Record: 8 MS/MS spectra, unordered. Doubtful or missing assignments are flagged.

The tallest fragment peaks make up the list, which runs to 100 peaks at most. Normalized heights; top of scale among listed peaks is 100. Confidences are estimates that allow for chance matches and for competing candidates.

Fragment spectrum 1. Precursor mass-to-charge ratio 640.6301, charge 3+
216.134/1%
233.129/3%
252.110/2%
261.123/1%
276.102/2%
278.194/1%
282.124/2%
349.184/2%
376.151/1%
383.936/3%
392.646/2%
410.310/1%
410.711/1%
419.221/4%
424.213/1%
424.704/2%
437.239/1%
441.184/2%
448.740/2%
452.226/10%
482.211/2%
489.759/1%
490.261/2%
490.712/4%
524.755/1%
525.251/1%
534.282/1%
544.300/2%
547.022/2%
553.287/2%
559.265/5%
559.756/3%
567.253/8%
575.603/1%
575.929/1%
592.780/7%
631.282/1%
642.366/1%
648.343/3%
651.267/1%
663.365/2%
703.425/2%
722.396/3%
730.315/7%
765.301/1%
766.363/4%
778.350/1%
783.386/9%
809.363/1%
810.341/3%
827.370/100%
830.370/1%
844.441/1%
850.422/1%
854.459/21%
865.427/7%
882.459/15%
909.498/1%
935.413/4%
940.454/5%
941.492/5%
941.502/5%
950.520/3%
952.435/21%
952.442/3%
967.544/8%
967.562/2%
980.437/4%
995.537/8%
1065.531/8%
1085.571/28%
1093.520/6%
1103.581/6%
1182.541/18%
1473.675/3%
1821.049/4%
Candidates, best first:
* SKNRNS[Phospho]NVIPYDYNR, 65%
* S[Phospho]KNRNSNVIPYDYNR, 30%
Positional isomers that this scan does not fully resolve.
Protein's organism: Homo sapiens | Precursor neutral mass: 1918.868 Da
Peak identities (top candidate):
b(2)	216.134
int. PY-CO	233.129
int. PY	261.123
int. PYD	376.151
b(7)^2	441.184
y(3)	452.226
b(8)-NH3^2	482.211
y(4)	567.253
y(5)	730.315
b(7)-H3PO4	783.386
y(6)-H2O	809.363
y(6)-NH3	810.341
y(6)	827.370
b(8)-H3PO4	882.459
y(7)	940.454
a(8)	952.435
b(8)	980.437
b(9)-H3PO4	995.537
a(9)	1065.531
b(9)	1093.520

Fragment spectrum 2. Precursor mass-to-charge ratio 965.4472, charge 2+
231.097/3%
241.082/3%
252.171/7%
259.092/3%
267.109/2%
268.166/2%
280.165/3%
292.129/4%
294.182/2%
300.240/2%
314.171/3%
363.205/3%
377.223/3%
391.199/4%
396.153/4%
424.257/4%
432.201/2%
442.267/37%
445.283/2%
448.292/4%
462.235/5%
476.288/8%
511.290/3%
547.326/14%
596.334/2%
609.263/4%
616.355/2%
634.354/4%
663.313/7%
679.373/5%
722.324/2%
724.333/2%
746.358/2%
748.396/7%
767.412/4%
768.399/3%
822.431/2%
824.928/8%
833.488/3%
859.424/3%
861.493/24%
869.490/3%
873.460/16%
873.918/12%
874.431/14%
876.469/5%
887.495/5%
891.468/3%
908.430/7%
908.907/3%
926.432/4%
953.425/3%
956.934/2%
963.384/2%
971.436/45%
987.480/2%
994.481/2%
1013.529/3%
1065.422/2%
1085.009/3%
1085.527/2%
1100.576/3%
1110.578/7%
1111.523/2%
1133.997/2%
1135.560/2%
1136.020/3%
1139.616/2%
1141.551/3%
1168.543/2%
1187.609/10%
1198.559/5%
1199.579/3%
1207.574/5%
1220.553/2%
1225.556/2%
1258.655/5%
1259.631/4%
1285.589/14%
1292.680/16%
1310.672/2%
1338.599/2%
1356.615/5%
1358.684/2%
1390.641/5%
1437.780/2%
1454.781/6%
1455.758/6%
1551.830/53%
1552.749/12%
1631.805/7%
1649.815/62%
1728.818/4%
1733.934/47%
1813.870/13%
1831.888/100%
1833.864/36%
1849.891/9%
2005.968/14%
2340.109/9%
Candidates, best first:
* LS[Phospho]PPVASGGIPHQS[Phospho]PPTK, 99%
Bonds covered: 10 of 17 | Protein's organism: Homo sapiens | Precursor neutral mass: 1928.880 Da
Peak identities:
int. PVA	268.166
b(3)-H3PO4	280.165
int. PPV	294.182
b(4)-H3PO4	377.223
y(4)-H2O	424.257
y(4)	442.267
b(5)-H3PO4	476.288
y(5)-H3PO4	511.290
b(6)-H3PO4	547.326
y(5)	609.263
b(7)-H3PO4	634.354
y(14)-H3PO4^2	679.373
b(9)-H3PO4	748.396
b(10)-H3PO4	861.493
y(8)-H3PO4	873.460
y(17)^2	908.907
y(8)-H2O	953.425
parent-NH3^2	956.934
y(8)	971.436
y(11)-H3PO4	1100.576
y(10)	1141.551
y(12)-H3PO4	1187.609
y(11)	1198.559
y(11) 13C	1199.579
y(13)-H3PO4	1258.655
y(12)	1285.589
y(13)	1356.615
b(14)-H3PO4	1390.641
y(15)-H3PO4	1454.781
y(16)-H3PO4	1551.830
y(15)	1552.749
y(16)-H2O	1631.805
y(16)	1649.815

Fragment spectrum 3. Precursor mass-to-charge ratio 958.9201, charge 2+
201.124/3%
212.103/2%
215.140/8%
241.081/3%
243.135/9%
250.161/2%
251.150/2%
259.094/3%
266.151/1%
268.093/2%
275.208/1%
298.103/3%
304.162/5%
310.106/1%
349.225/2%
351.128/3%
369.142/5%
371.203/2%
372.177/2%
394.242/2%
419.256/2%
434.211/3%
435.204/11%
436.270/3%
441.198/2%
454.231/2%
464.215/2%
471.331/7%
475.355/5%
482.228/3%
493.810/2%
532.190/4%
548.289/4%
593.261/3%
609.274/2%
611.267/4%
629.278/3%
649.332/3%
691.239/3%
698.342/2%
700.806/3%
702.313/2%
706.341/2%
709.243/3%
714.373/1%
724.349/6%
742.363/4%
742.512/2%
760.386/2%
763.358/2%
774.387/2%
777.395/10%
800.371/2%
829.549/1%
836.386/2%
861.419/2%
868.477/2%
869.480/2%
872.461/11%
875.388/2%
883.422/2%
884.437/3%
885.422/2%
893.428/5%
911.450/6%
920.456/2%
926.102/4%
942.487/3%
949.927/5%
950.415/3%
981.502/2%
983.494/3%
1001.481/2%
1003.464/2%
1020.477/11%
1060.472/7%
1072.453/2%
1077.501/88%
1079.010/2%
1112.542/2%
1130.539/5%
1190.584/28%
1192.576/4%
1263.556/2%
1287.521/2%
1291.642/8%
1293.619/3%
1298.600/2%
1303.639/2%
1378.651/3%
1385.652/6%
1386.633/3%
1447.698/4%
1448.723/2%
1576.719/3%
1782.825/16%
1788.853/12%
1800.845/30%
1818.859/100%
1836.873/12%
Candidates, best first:
* LEES[Phospho]STIGQDQTLMER, 85%
* LEESS[Phospho]TIGQDQTLMER, 10%
Positional isomers that this scan does not fully resolve.
Bonds covered: 12 of 15 | Protein's organism: Homo sapiens | Precursor neutral mass: 1915.826 Da
Peak identities (top candidate):
a(2)	215.140
b(2)	243.135
y(2)	304.162
b(3)	372.177
y(3)	435.204
b(4)-H3PO4	441.198
y(4)	548.289
b(6)-H3PO4	629.278
y(5)	649.332
b(6)-H2O	709.243
y(13)-H3PO4^2	724.349
b(7)-H3PO4	742.363
y(6)	777.395
y(7)-NH3	875.388
parent-H2O^2	949.927
parent-NH3^2	950.415
y(8)-NH3	1003.464
y(8)	1020.477
y(9)-NH3	1060.472
y(9)	1077.501
y(10)	1190.584
y(11)	1291.642
y(12)	1378.651
y(13)-H3PO4	1447.698
y(13)-H3PO4 13C	1448.723
y(14)-H3PO4	1576.719

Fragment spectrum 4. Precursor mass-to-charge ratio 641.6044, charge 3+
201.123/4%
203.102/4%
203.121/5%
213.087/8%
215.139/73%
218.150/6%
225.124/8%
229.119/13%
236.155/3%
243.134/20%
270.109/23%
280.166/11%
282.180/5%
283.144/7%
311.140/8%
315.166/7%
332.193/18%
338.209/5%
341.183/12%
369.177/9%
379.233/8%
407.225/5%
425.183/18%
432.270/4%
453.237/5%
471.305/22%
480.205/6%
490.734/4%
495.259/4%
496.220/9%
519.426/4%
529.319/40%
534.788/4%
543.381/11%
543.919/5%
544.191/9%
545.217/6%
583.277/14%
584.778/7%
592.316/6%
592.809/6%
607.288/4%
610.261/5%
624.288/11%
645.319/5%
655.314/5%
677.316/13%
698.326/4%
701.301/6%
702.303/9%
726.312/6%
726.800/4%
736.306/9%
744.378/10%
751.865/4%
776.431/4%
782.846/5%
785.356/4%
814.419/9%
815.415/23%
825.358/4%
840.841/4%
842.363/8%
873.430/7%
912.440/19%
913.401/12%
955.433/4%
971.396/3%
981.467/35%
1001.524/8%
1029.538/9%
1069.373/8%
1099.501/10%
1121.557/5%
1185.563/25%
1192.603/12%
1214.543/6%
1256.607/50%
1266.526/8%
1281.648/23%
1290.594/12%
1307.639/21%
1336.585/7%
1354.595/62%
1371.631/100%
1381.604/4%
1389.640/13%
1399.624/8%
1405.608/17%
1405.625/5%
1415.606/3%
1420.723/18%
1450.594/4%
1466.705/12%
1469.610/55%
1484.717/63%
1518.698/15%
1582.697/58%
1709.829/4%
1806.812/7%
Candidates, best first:
* EIIDAS[Phospho]DKEGM[Oxidation]S[Phospho]PAKR, 99%
Bonds covered: 8 of 15 | Protein's organism: Homo sapiens | Precursor neutral mass: 1921.791 Da
Peak identities:
a(2)	215.139
b(2)-H2O	225.124
y(4)^2	236.155
b(2)	243.134
y(5)-NH3^2	311.140
int. KEG	315.166
b(3)-H2O	338.209
b(4)-H2O	453.237
y(4)	471.305
b(7)-H3PO4	726.312
y(12)^2	726.800
y(7)-H3PO4	744.378
y(6)	785.356
y(7)-NH3	825.358
y(14)^2	840.841
y(7)	842.363
y(8)-H3PO4	873.430
y(8)	971.396
y(9)-H3PO4	1001.524
y(9)	1099.501
y(10)	1214.543
y(12)-H3PO4	1354.595
y(13)-H3PO4	1469.610
y(14)-H3PO4	1582.697

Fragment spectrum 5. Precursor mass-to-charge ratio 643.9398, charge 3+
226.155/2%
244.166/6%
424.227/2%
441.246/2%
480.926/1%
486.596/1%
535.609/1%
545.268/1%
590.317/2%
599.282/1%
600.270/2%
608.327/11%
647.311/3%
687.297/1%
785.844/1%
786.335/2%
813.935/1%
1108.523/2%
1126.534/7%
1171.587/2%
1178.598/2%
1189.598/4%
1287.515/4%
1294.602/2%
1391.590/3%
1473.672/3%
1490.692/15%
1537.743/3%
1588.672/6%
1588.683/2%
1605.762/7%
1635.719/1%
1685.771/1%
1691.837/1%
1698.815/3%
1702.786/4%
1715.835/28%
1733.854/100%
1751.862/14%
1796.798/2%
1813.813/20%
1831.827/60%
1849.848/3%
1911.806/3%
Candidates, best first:
* ERRPS[Phospho]PGEMRDQS[Phospho]PK, 90%
Bonds covered: 2 of 14 | Protein's organism: Homo sapiens | Precursor neutral mass: 1928.798 Da
Peak identities:
y(2)-H2O	226.155
y(2)	244.166
b(3)-H2O	424.227
y(4)-H3PO4	441.246
b(5)-H3PO4	608.327
b(11)-H3PO4^2	647.311
b(11)-H2O^2	687.297
b(6)-NH3	786.335
y(10)-H3PO4	1126.534
b(10)-H3PO4	1178.598
b(11)	1391.590
b(13)-H3PO4	1588.672
b(14)-H3PO4	1685.771
y(14)-H3PO4	1702.786

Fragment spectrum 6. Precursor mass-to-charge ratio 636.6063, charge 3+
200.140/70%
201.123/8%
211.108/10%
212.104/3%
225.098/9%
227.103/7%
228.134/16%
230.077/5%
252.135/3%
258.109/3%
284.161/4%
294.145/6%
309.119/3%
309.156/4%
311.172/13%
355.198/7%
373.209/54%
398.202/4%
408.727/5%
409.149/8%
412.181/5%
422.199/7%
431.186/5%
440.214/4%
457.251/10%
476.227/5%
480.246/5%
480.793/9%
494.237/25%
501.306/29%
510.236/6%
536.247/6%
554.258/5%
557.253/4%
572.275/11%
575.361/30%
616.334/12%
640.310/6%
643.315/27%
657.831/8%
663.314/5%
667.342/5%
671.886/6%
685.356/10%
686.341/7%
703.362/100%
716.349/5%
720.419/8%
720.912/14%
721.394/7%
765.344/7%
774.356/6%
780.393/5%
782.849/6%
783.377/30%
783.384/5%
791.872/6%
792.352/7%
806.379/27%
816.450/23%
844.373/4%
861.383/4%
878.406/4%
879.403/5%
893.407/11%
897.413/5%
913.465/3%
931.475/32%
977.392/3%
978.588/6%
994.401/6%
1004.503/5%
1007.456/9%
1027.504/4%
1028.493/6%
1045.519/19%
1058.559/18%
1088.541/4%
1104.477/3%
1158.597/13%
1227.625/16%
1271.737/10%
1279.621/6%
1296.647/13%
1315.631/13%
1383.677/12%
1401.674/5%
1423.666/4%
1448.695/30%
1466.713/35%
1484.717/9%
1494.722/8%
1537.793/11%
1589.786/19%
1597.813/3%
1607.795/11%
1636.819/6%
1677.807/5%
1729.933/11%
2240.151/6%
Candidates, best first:
* NLT[Phospho]SSS[Phospho]LNDISDKPEK, 75%
* NLT[Phospho]SS[Phospho]SLNDISDKPEK, 15%
* NLTS[Phospho]SS[Phospho]LNDISDKPEK, 5%
Positional isomers that this scan does not fully resolve.
Protein's organism: Homo sapiens | Precursor neutral mass: 1906.797 Da
Peak identities (top candidate):
a(2)	200.140
int. IS	201.123
b(2)-NH3	211.108
int. PE	227.103
b(2)	228.134
int. ND	230.077
b(3)-H3PO4	311.172
y(3)-H2O	355.198
y(3)	373.209
b(4)-H3PO4	398.202
y(7)^2	408.727
b(3)	409.149
y(4)	501.306
y(5)	616.334
y(12)-H3PO4^2	657.831
y(11)^2	663.314
y(6)-H2O	685.356
y(6)-NH3	686.341
y(6)	703.362
y(7)	816.450
y(8)-H2O	913.465
y(8)	931.475
b(9)-H3PO4	994.401
y(9)-H2O	1027.504
y(9)-NH3	1028.493
y(9)	1045.519
y(10)	1158.597
y(11)-H3PO4	1227.625
y(13)-H3PO4	1401.674

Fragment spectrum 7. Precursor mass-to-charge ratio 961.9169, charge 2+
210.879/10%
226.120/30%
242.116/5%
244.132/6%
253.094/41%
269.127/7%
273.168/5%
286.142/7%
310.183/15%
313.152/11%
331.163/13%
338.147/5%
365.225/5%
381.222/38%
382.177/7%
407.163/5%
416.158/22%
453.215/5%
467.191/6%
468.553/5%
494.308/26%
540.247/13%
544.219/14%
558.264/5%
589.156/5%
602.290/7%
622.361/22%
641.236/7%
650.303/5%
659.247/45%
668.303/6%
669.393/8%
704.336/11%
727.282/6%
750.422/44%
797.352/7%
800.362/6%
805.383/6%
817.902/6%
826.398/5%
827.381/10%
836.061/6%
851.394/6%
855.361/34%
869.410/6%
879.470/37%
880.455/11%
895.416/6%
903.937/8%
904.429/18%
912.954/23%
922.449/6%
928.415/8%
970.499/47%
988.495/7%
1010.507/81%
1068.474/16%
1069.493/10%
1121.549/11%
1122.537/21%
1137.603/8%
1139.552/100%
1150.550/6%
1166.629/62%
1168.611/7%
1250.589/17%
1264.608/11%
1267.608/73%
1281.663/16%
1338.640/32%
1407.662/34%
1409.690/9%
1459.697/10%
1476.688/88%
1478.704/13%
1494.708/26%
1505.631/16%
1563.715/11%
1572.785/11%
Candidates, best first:
* DHYQDPVPGITPSSS[Phospho]SR, 40%
* DHYQDPVPGITPSSSS[Phospho]R, 35%
* DHYQDPVPGITPSS[Phospho]SSR, 10%
* DHYQDPVPGIT[Phospho]PSSSSR, 10%
Positional isomers that this scan does not fully resolve.
Protein's organism: Homo sapiens | Precursor neutral mass: 1921.819 Da
Peak identities (top candidate):
b(2)	253.094
int. TPS	286.142
int. YQD	407.163
b(3)	416.158
b(4)	544.219
y(6)-H3PO4	602.290
b(5)-H2O	641.236
b(5)	659.247
b(13)^2	704.336
y(15)-NH3^2	827.381
b(7)	855.361
y(16)-H2O^2	895.416
y(16)^2	904.429
parent-H3PO4^2	912.954
y(10)-H3PO4	970.499
y(10)	1068.474
y(10) 13C	1069.493
b(10)	1122.537
y(11)-NH3	1150.550
y(12)-H3PO4	1166.629
y(12)	1264.608
y(13)-H3PO4	1281.663
b(13)	1407.662
y(14)-H3PO4	1409.690
b(14)-H2O	1476.688
b(14)	1494.708
b(15)-H3PO4	1563.715
y(15)-H3PO4	1572.785

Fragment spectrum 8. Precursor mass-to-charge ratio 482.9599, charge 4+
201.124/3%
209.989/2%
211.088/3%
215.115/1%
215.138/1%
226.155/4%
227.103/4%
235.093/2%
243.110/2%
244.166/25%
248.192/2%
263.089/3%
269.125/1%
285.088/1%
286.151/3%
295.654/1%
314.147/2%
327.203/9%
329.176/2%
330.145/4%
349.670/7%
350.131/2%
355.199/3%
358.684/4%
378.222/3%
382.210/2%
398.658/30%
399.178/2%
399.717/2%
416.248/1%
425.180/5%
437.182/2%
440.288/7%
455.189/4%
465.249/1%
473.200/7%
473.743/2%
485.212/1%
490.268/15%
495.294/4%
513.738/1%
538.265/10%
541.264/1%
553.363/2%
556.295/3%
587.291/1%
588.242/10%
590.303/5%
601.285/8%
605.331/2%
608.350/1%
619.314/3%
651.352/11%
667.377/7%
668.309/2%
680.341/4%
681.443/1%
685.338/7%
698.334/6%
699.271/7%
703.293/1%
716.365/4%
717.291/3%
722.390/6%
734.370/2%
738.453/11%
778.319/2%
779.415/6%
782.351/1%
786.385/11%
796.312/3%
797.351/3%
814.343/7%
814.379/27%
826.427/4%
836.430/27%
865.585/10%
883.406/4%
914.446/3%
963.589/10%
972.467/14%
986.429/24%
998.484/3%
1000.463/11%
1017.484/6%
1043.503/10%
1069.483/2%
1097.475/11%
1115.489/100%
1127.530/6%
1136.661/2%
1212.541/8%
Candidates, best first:
* RNREEEWDPEYT[Phospho]PK, 99%
Bonds covered: 9 of 13 | Protein's organism: Homo sapiens | Precursor neutral mass: 1927.810 Da
Peak identities:
y(2)-H2O	226.155
int. PE	227.103
y(2)	244.166
int. RE	286.151
y(3)-H3PO4	327.203
y(6)-H3PO4^2	358.684
b(6)-NH3^2	399.178
y(3)	425.180
y(4)-H3PO4	490.268
b(4)	556.295
y(4)	588.242
y(5)-H3PO4	619.314
b(5)-NH3	668.309
b(5)	685.338
y(5)-H2O	699.271
y(6)-H3PO4	716.365
y(5)	717.291
a(6)	786.385
b(6)-NH3	797.351
y(6)	814.343
b(6)	814.379
a(7)	972.467
b(7)	1000.463
b(8)-H2O	1097.475
b(8)	1115.489
b(9)	1212.541

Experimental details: Biological source: Homo sapiens. Protease used: trypsin. Instrument for these spectra: Q Exactive HF-X. Charge deconvolution was applied to those fragments whose charge was readable.